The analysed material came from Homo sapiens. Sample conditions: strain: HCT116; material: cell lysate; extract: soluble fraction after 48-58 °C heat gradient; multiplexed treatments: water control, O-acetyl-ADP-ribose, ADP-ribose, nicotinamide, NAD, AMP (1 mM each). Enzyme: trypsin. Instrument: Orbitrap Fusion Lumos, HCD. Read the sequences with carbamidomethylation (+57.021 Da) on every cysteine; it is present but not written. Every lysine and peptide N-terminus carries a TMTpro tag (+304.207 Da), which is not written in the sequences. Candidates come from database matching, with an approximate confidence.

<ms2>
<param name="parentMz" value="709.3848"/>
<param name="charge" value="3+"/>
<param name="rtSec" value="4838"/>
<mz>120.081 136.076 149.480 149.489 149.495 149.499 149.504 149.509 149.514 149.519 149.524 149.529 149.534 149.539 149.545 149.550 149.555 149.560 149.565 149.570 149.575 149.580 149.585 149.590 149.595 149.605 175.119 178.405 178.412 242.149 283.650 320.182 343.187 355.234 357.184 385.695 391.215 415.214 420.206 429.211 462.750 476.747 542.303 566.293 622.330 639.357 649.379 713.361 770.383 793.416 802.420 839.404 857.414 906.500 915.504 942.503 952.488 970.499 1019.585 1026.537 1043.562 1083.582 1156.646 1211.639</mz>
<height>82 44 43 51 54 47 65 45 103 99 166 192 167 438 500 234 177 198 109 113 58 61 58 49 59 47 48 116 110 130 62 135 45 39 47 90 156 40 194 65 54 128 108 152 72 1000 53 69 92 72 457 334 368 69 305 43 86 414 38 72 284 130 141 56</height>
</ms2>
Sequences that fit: {"M(ox)GGFGSIIQLYPGGGPVR": "99%"}
Modified residues: oxidation on M1; Molecular formula: C90[13C]7H153N23[15N]2O26S; Monoisotopic mass: 2125.1315 Da; Precursor error: +0.5 ppm; Explained intensity: 53%; Cleavages seen: 11 of 17; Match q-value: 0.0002; Protein: tRNA (adenine(58)-N(1))-methyltransferase non-catalytic subunit TRM6 (TRMT6, Q9UJA5); Residues: 221-238; Protein's organism: Homo sapiens; Order taken from the database: M1-G3, G13-V17
Interpreted peaks:
mz,ion
120.081,imm(F)
136.076,imm(Y)
175.119,y1
242.149,internal-IQ
320.182,y7²⁺
355.234,internal-IIQ
542.303,y6
566.293,b3
622.330,y7-NH3
639.357,y7
713.361,b4
770.383,b5
793.416,b6-CH4SO
802.420,y8
839.404,b6-H2O
857.414,b6
906.500,b7-CH4SO
915.504,y9
942.503,a7
952.488,b7-H2O
970.499,b7
1019.585,b8-CH4SO
1026.537,y10-NH3
1043.562,y10
1083.582,b8
1156.646,y11
1211.639,b9